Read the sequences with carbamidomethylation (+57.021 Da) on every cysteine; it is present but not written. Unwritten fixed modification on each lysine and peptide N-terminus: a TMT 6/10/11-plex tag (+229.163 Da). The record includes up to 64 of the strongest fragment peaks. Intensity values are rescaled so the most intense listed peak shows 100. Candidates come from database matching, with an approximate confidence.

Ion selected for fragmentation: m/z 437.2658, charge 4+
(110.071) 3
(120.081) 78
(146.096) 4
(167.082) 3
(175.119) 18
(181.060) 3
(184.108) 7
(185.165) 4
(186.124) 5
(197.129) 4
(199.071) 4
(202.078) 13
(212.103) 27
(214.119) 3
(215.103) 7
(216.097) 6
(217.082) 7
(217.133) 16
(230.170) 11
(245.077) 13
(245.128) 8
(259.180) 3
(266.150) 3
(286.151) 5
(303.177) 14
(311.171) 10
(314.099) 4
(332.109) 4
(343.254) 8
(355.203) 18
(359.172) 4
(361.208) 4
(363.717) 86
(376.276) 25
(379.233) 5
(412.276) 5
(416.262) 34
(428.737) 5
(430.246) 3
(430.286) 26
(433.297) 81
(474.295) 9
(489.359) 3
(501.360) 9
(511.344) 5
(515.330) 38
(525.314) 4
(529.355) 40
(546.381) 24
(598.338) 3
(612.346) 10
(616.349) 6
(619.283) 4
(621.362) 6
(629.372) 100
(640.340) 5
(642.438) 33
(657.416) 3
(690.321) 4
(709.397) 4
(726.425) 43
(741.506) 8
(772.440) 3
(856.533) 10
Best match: LSVLVDESQIGK
Probability correct: 99%
Modifications: only the fixed ones | Calculated mass: 1745.0340 Da | Matched intensity: 30% | Cleavages seen: 9 of 11 | Observed mass: 1745.034 Da | Stretches of unproven order: E7-Q9
Assigned peaks: 433.297 y2, 529.355 b3, 642.438 b4, 430.286 b2, 376.276 y1, 546.381 y3, 230.170 tag ion, 856.533 b6, 501.360 a3, 741.506 b5, 343.254 b1, 511.344 b3-H2O, 412.276 b2-H2O, 332.109 int(DES), 314.099 int(DES-H2O), 657.416 y4-NH3

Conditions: The origin of the sample is Chryseobacterium sp. P567. Sample conditions: strain: WX1; material: cells; time: 24 h; medium: doxycycline degradation medium. Proteins were subjected to digestion with trypsin. The instrument in this experiment was Orbitrap Exploris 480; ions were fragmented by HCD.